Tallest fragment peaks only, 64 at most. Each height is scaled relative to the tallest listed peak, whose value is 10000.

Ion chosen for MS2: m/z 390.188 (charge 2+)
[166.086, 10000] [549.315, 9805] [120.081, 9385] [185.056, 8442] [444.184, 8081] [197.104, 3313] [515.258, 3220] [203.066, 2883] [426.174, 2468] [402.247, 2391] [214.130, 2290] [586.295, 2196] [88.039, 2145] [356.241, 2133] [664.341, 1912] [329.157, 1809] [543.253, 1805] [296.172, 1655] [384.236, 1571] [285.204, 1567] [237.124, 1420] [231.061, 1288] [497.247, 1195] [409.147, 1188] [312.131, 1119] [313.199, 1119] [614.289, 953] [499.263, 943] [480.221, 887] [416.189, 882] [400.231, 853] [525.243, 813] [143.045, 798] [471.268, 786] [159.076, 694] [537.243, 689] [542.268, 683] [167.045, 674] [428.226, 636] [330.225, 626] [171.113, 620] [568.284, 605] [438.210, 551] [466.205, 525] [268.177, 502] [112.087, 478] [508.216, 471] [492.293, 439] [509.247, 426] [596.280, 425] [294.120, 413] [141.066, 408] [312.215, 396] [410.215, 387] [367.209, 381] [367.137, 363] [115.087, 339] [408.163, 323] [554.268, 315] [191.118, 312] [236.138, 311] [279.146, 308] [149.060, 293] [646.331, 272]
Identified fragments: a1 = 88.039, imm R-NH3 = 112.087, imm F = 120.081, y1 = 166.086, internal VA = 171.113, a2 = 203.066, internal GR = 214.130, b2 = 231.061, y2 = 237.124, internal GRV = 313.199, internal DGR = 329.157, internal GRVA = 384.236, a4 = 416.189, b4-H2O = 426.174, internal DGRV = 428.226, b4 = 444.184, y4 = 492.293, a5 = 515.258, b5-H2O = 525.243, b5 = 543.253, y5 = 549.315, a6 = 586.295, b6-H2O = 596.280, b6 = 614.289, y6-H2O = 646.331, y6 = 664.341
Candidate peptides: {"DDGRVAF": 0.99}
Mods: none | Chemical formula: C33H50N10O12 | Calculated mass: 778.3610 Da | Intensity explained: 64% | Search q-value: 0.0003 | Organism: Caenorhabditis elegans | Measured neutral mass: 778.361 Da

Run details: This one is from Caenorhabditis elegans. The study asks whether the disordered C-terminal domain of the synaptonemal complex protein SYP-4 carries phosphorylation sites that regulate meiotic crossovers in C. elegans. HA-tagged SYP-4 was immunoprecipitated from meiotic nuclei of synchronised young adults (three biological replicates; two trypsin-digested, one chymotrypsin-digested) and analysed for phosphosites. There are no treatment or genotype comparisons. Experimental condition: strain: syp-4::ha(ie29); gfp::cosa-1(meIs8); genotype: HA-tagged SYP-4, GFP-tagged COSA-1; material: meiotic nuclei from germline; time: young adult (48 hours after L1); medium: peptone-enriched nematode growth medium with E. coli OP50; treatment: bait: anti-HA antibody (SYP-4::HA); extract: anti-HA immunoprecipitation, in-gel digestion. Cleavage enzyme: chymotrypsin.